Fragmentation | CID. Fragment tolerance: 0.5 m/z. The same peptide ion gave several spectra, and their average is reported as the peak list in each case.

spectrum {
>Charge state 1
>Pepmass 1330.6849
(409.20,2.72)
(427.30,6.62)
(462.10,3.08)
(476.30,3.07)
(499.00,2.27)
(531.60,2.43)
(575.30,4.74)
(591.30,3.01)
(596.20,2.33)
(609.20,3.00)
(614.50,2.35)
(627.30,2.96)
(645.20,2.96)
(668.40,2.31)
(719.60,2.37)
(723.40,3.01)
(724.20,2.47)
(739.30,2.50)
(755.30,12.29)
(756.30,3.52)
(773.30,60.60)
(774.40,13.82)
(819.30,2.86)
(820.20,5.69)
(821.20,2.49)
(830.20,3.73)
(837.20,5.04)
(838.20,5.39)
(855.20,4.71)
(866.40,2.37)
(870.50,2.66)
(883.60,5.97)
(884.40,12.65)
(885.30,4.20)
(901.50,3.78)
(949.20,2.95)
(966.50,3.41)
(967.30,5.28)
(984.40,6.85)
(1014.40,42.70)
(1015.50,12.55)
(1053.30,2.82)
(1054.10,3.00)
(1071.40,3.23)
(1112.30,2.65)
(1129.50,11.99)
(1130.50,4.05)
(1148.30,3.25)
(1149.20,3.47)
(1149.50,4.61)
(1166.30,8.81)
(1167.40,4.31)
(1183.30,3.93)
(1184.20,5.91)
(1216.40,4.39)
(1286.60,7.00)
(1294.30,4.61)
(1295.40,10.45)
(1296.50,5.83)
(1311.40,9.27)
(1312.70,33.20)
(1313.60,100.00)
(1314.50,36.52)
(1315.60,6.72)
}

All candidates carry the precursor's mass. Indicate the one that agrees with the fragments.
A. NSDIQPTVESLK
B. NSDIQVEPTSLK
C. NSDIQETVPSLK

Option A: NSDIQPTVESLK.

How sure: near certain
Labelled peaks: 755.30 = y7-H2O+; 756.30 = y7-H2O+ 13C; 773.30 = y7+; 774.40 = y7+ 13C; 884.40 = y8-NH3+; 885.30 = y8-NH3+ 13C; 1014.40 = y9+; 1015.50 = y9+ 13C; 1129.50 = y10+; 1130.50 = y10+ 13C; 1166.30 = b11-H2O+; 1167.40 = b11-H2O+ 13C; 1312.70 = parent-H2O+; 1313.60 = parent-NH3+